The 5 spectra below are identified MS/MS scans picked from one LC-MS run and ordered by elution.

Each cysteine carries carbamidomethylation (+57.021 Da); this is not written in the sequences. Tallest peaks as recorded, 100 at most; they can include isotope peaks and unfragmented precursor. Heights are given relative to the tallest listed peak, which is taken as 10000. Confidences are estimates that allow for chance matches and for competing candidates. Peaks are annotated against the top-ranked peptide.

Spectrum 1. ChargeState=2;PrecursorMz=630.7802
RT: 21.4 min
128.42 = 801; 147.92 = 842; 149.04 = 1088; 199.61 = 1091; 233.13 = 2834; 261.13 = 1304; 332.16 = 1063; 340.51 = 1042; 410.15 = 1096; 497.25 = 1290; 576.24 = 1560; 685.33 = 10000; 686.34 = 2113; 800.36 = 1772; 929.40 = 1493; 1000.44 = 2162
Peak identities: y6 = 685.33, y7 +D = 800.36, y8 +E = 929.40, y9 +A = 1000.44, b2 +M(ox)L = 261.13, b3 +A = 332.16, b5 +ED = 576.24, a2 = 233.13, y6 isotope = 686.34
Putative peptide: M(ox)LAEDPPNSDR (prob. 90%)
Intensity explained: 77%
Bond coverage: 4 of 10
Observed mass: 1259.546 Da
Order not fixed by the main ion series: M1-L2, P6-R11

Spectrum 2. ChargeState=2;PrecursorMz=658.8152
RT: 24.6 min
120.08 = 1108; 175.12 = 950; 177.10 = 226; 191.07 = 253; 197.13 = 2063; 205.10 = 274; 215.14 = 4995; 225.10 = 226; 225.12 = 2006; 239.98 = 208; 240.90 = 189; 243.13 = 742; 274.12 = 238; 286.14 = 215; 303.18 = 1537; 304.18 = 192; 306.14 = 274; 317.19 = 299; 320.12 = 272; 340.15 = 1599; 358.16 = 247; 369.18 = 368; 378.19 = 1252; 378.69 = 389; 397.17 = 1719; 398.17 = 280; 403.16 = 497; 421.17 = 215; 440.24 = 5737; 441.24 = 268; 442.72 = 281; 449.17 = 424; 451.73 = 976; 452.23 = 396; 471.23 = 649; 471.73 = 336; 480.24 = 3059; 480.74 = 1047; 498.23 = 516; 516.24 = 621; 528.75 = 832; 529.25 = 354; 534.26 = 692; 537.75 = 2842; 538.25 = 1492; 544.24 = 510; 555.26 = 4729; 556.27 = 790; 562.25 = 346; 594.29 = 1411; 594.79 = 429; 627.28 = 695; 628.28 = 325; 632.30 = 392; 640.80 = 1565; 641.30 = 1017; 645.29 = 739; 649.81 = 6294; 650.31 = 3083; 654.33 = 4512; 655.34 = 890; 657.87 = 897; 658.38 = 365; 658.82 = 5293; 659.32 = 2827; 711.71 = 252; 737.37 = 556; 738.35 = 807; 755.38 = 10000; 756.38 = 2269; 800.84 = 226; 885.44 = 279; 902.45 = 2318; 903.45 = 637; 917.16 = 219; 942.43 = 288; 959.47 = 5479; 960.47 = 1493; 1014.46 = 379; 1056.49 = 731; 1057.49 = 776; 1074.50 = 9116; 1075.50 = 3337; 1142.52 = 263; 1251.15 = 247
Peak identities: y1 +R = 175.12, y2 +Q = 303.18, y3 +H = 440.24, y4 +D = 555.26, y5 +V = 654.33, y6 +T = 755.38, y6^2 = 378.19, y7 +F = 902.45, y7^2 = 451.73, y8 +G = 959.47, y8^2 = 480.24, y9 +D = 1074.50, y9^2 = 537.75, y10^2 +L = 594.29, b2 +EL = 243.13, b3 +D = 358.16, b5 +GF = 562.25, b9 = 1014.46, b10 +Q = 1142.52, y6-H2O = 737.37, y6-NH3 = 738.35, y7-H2O^2 = 442.72, y8-NH3 = 942.43, y8-H2O^2 = 471.23, y9-H2O = 1056.49, y9-H2O^2 = 528.75, b2-H2O = 225.12, b3-H2O = 340.15, b4-H2O = 397.17, b5-H2O = 544.24, b6-H2O = 645.29, a2 = 215.14, a5 = 534.26, parent-H2O^2 = 649.81, parent^2 = 658.82, int. GF-CO = 177.10, int. GF = 205.10, int. LDG = 286.14, int. GFT = 306.14, int. DGF = 320.12, int. DGFT = 421.17, F immonium = 120.08, y2 isotope = 304.18, y6^2 isotope = 378.69, b4-H2O isotope = 398.17, y3 isotope = 441.24, y7^2 isotope = 452.23, y8-H2O^2 isotope = 471.73, y8^2 isotope = 480.74, y9-H2O^2 isotope = 529.25, y9^2 isotope = 538.25, y4 isotope = 556.27, y10^2 isotope = 594.79, parent-H2O^2 isotope = 650.31, y5 isotope = 655.34, parent^2 isotope = 659.32, y6 isotope = 756.38, y7 isotope = 903.45, y8 isotope = 960.47, y9 isotope = 1075.50
Putative peptide: ELDGFTVDHQR (prob. 99%)
Intensity explained: 89%
Bond coverage: 10 of 10
Observed mass: 1315.616 Da
Order not fixed by the main ion series: none

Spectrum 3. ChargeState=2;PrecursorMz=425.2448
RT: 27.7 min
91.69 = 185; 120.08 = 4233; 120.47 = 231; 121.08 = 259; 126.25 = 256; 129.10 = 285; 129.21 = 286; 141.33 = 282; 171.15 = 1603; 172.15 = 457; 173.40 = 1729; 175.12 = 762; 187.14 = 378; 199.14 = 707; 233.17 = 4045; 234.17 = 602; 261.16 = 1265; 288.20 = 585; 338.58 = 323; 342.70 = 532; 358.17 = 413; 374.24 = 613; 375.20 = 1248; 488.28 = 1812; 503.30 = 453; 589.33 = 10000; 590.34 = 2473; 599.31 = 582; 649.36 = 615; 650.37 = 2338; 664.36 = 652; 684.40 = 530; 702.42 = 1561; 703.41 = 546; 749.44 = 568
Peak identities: y1 +R = 175.12, y3 +AE = 375.20, y4 +L = 488.28, y5 +T = 589.33, y6 +L = 702.42, b2 +FL = 261.16, y3-NH3 = 358.17, y6-H2O = 684.40, y6-H2O^2 = 342.70, a2 = 233.17, F immonium = 120.08, F immonium isotope = 121.08, a2 isotope = 234.17, y5 isotope = 590.34
Putative peptide: FLTLAER (prob. 99%)
Intensity explained: 69%
Bond coverage: 5 of 6
Observed mass: 848.475 Da
Order not fixed by the main ion series: A5-E6

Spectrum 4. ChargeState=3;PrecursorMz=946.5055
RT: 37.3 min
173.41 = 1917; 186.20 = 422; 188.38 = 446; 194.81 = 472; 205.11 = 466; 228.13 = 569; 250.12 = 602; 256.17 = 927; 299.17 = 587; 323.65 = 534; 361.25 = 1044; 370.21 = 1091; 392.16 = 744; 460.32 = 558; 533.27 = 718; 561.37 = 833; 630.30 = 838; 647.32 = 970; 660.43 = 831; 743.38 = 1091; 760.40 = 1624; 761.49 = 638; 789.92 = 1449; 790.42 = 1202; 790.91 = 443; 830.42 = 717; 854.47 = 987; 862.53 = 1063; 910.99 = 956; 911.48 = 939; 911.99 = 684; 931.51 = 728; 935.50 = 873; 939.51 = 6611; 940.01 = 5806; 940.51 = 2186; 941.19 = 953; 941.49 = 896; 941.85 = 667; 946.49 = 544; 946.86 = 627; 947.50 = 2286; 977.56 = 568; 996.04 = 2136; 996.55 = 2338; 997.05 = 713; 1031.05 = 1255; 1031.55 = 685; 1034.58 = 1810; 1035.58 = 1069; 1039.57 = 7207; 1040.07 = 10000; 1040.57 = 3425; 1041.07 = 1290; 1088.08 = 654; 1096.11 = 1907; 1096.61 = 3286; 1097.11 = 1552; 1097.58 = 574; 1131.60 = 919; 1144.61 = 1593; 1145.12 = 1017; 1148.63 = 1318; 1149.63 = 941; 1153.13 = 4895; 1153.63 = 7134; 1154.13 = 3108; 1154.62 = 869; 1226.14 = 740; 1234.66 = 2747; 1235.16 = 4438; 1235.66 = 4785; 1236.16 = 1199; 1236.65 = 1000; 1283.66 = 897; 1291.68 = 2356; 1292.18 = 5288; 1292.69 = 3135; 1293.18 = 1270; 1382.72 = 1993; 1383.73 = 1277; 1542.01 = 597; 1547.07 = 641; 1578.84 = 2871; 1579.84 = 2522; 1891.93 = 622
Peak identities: y3 +TLK = 361.25, y4 +V = 460.32, y5 +T = 561.37, y6 +V = 660.43, y7 +T = 761.49, y8 +T = 862.53, y9 +D = 977.56, y10 +G = 1034.58, y11 +N = 1148.63, y13 +FS = 1382.72, y15 +PV = 1578.84, y15^2 = 789.92, y17^2 +NK = 910.99, y18^2 +G = 939.51, y19^2 +I = 996.04, y20^2 +S = 1039.57, y21^2 +L = 1096.11, y22^2 +N = 1153.13, y23^2 +Y = 1234.66, y24^2 +N = 1291.68, b3 +AAI = 256.17, b4 +N = 370.21, b5 +Y = 533.27, b6 +N = 647.32, b7 +L = 760.40, b11 = 1131.60, y20-NH3^2 = 1031.05, y22-NH3^2 = 1144.61, y23-NH3^2 = 1226.14, b6-NH3 = 630.30, b7-NH3 = 743.38, b8-NH3 = 830.42, int. IN = 228.13, int. AIN = 299.17, int. NYN = 392.16, y15^2 isotope = 790.42, y18^2 isotope = 940.01, y18^2 2nd isotope = 940.51, y19^2 isotope = 996.55, y19^2 2nd isotope = 997.05, y20-NH3^2 isotope = 1031.55, y10 isotope = 1035.58, y20^2 isotope = 1040.07, y20^2 2nd isotope = 1040.57, y20^2 3rd isotope = 1041.07, y21^2 isotope = 1096.61, y21^2 2nd isotope = 1097.11, y22-NH3^2 isotope = 1145.12, y22^2 isotope = 1153.63, y22^2 2nd isotope = 1154.13, y23^2 isotope = 1235.16, y23^2 2nd isotope = 1235.66, y23^2 3rd isotope = 1236.16, y24^2 isotope = 1292.18, y24^2 2nd isotope = 1292.69, y24^2 3rd isotope = 1293.18, y13 isotope = 1383.73, y15 isotope = 1579.84
Putative peptide: AAINYNLSIGNKPVFSNGDTTVTVTLK (prob. 99%)
Intensity explained: 85%
Bond coverage: 20 of 26
Observed mass: 2836.495 Da
Order not fixed by the main ion series: A1-I3, P13-V14, F15-S16, T25-K27

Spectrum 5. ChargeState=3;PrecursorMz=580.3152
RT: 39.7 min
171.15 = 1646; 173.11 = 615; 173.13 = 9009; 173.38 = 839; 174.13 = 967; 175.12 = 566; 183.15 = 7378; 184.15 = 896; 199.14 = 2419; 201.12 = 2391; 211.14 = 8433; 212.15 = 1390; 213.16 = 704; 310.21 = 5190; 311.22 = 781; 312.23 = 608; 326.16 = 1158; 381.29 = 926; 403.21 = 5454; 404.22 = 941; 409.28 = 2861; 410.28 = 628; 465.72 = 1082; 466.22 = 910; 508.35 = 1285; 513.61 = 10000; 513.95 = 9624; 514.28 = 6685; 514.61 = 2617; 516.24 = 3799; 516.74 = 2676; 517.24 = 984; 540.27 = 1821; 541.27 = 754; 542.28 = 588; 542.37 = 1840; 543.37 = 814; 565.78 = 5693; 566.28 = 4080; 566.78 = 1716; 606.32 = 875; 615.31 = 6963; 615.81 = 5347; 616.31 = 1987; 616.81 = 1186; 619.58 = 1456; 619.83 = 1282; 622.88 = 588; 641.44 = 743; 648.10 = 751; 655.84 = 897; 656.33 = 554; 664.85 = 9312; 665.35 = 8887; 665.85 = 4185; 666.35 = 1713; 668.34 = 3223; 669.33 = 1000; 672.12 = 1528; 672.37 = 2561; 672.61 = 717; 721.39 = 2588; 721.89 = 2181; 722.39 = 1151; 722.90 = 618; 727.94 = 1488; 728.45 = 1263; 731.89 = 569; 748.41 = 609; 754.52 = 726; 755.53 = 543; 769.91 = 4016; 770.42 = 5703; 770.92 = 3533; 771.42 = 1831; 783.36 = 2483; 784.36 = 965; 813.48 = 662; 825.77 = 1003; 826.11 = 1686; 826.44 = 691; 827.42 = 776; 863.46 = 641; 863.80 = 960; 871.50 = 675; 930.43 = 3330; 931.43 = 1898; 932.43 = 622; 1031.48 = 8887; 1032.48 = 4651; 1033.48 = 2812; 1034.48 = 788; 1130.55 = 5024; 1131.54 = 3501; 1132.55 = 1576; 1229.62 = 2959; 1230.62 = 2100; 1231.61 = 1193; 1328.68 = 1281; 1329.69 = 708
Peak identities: y1 +R = 175.12, y3 +PM = 403.21, y4 +H = 540.27, y5 +Q = 668.34, y6 +D = 783.36, y7 +F = 930.43, y7^2 = 465.72, y8 +T = 1031.48, y8^2 = 516.24, y9 +V = 1130.55, y9^2 = 565.78, y10 +V = 1229.62, y10^2 = 615.31, y11 +V = 1328.68, y11^2 = 664.85, y12^2 +L = 721.39, y13^2 +P = 769.91, y13^3 = 513.61, b2 +SL = 201.12, y5-NH3^2 = 326.16, y11-H2O^2 = 655.84, y11-NH3^2 = 656.33, a2 = 173.13, int. VV-CO = 171.15, int. LP-CO = 183.15, int. VV = 199.14, int. LP = 211.14, int. LV = 213.16, int. PLV = 310.21, int. LVV = 312.23, int. PLVV = 409.28, int. PLVVV = 508.35, a2 isotope = 174.13, int. LP-CO isotope = 184.15, int. LP isotope = 212.15, int. PLV isotope = 311.22, y3 isotope = 404.22, int. PLVV isotope = 410.28, y7^2 isotope = 466.22, y13^3 isotope = 513.95, y13^3 2nd isotope = 514.28, y13^3 3rd isotope = 514.61, y8^2 isotope = 516.74, y8^2 2nd isotope = 517.24, y4 isotope = 541.27, y9^2 isotope = 566.28, y9^2 2nd isotope = 566.78, y10^2 isotope = 615.81, y10^2 2nd isotope = 616.31, y10^2 3rd isotope = 616.81, y11^2 isotope = 665.35, y11^2 2nd isotope = 665.85, y11^2 3rd isotope = 666.35, y5 isotope = 669.33, y12^2 isotope = 721.89, y12^2 2nd isotope = 722.39, y12^2 3rd isotope = 722.90, y13^2 isotope = 770.42, y13^2 2nd isotope = 770.92, y13^2 3rd isotope = 771.42, y6 isotope = 784.36, y7 isotope = 931.43, y8 isotope = 1032.48, y8 2nd isotope = 1033.48, y8 3rd isotope = 1034.48, y9 isotope = 1131.54, y9 2nd isotope = 1132.55, y10 isotope = 1230.62, y10 2nd isotope = 1231.61, y11 isotope = 1329.69
Putative peptide: SLPLVVVTFDQHPMR (prob. 99%)
Intensity explained: 88%
Bond coverage: 12 of 14
Observed mass: 1737.924 Da
Order not fixed by the main ion series: S1-L2, P13-M14

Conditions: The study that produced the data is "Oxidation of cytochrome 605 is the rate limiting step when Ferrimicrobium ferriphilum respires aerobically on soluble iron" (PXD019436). The sample analysed here came from Ferrimicrobium acidiphilum DSM 19497. Sample conditions: strain: DSM 19497; material: cells. Proteolysis was carried out with trypsin. Data were collected with HCD fragmentation on Orbitrap Fusion.